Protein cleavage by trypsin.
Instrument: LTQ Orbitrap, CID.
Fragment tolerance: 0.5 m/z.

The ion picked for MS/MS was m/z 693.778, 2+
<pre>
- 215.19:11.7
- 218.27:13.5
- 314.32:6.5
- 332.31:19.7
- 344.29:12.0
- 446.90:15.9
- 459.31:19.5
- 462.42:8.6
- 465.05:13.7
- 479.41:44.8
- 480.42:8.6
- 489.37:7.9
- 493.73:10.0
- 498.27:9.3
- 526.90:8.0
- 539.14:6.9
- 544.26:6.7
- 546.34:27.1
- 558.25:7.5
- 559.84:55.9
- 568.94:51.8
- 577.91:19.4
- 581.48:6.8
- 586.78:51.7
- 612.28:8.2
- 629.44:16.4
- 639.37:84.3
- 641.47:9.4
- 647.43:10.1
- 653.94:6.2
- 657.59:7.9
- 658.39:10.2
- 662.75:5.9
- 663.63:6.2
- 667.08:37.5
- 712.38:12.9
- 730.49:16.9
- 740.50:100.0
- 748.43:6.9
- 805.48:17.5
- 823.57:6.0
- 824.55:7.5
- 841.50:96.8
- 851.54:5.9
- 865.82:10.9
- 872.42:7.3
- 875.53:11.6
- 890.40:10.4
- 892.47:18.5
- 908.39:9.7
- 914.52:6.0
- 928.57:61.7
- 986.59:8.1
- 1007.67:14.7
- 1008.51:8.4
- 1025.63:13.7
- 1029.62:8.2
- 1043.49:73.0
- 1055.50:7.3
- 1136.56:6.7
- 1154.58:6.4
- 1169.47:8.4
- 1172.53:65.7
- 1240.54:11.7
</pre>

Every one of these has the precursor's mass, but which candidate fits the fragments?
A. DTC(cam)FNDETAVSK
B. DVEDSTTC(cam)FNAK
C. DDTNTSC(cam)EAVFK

Option B, DVEDSTTC(cam)FNAK.

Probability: 99%
Peaks accounted for:
b2	215.19
y2	218.27
y3-H2O	314.32
y3	332.31
b3	344.29
b4	459.31
y4-NH3	462.42
y8²⁺	465.05
y4	479.41
y4 iso1	480.42
b5	546.34
y10-H2O²⁺	577.91
y10²⁺	586.78
b6-H2O	629.44
y5	639.37
b6	647.43
b7-H2O	730.49
y6	740.50
b7	748.43
y7-H2O	823.57
y7-NH3	824.55
y7	841.50
b8-H2O	890.40
b8	908.39
y8	928.57
y9-H2O	1025.63
y9	1043.49
b9	1055.50
y10-H2O	1154.58
b10	1169.47
y10	1172.53
b11	1240.54